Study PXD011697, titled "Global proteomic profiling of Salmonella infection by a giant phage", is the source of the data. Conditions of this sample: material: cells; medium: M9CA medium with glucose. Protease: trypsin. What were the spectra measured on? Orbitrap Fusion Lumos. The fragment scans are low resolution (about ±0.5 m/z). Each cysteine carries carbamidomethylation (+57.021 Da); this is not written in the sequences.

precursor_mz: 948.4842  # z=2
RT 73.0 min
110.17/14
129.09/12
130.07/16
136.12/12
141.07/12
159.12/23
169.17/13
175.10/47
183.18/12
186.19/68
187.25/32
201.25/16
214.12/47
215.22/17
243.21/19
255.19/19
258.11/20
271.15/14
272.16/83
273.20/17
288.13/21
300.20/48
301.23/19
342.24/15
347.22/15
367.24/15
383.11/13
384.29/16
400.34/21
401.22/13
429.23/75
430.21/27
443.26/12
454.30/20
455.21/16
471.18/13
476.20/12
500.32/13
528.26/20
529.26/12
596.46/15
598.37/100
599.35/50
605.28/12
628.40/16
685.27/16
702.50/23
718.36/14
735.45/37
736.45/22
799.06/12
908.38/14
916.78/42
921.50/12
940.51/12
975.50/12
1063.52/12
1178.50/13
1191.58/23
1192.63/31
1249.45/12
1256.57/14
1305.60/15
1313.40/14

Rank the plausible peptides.
WLEVLGCGM(+15.99)VHPNVLR (prob. 0.99)

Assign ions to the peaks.
mz,ion
110.17,immonium H
175.10,y(1)
271.15,y(2)-NH3
272.16,a(2)
288.13,y(2)
300.20,b(2)
429.23,b(3)
430.21,b(3) 13C
500.32,a(4)
528.26,b(4)
598.37,y(5)
599.35,y(5) 13C
628.40,y(11)^2+
718.36,y(6)-NH3
735.45,y(6)
736.45,y(6) 13C
799.06,y(14)^2+

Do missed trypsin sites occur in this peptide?
There are none.

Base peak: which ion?
The ion y(5) gives the peak at m/z 598.37; it corresponds to the last 5 residues (PNVLR), charge 1+.

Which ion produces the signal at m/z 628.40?
What appears at m/z 628.40 is y(11)^2+, namely the last 11 residues (GCGMVHPNVLR), charge 2+.